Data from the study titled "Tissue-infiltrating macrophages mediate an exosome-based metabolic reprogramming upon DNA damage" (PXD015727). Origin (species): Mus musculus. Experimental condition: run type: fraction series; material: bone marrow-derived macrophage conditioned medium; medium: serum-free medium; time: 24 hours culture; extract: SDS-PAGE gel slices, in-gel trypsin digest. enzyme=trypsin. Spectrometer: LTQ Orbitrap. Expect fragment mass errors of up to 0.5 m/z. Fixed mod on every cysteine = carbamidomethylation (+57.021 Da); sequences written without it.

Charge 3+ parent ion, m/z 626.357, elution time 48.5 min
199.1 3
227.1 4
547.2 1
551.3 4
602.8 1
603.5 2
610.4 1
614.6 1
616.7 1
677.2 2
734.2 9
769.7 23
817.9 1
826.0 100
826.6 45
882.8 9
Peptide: ILLANFLAQTEALM[Oxidation]KGK - 0.90
PTMs: oxidation on M14 | Share of listed intensity explained: 74% | Backbone bonds with an ion: 5 of 16 | Residues whose order the peaks leave open: F6-K17
Explained peaks: 199.1 a2; 227.1 b2; 551.3 y15+++; 677.2 y12++; 734.2 y13++; 769.7 y14++; 826.0 y15++; 882.8 y16++